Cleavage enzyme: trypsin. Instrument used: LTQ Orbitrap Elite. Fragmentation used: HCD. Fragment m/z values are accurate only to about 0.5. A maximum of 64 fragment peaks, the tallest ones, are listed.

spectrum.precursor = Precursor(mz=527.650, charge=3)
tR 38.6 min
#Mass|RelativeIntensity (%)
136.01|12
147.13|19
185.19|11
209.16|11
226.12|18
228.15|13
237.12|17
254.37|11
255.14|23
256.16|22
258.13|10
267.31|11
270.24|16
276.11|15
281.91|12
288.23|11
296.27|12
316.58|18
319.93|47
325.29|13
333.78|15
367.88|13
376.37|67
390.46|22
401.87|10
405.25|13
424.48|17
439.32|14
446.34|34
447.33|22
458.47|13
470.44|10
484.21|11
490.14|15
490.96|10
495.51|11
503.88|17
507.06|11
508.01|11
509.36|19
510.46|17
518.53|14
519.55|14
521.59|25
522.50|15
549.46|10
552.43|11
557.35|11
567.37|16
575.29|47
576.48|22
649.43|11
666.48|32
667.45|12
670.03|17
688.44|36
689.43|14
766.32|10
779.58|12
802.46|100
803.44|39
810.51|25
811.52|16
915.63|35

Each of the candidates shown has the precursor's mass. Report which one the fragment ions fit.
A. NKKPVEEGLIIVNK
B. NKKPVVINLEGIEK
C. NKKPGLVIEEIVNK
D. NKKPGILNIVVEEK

Which one? B, NKKPVVINLEGIEK. A count of matched b and y ions gives 6 for A, 20 for B, 6 for C and 9 for D.

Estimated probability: 0.99
Assignments: {"147.13": "y1", "276.11": "y2", "446.34": "y4", "575.29": "y5", "288.23": "y5²⁺", "688.44": "y6", "802.46": "y7", "401.87": "y7²⁺", "915.63": "y8", "458.47": "y8²⁺", "670.03": "y12²⁺", "567.37": "b5", "666.48": "b6", "333.78": "b6²⁺", "779.58": "b7", "390.46": "b7²⁺", "503.88": "b9²⁺", "226.12": "b2-NH3", "649.43": "b6-NH3", "557.35": "y10²⁺ or y5-H2O", "576.48": "y5 M+1", "667.45": "b6 M+1", "689.43": "y6 M+1", "803.44": "y7 M+1"}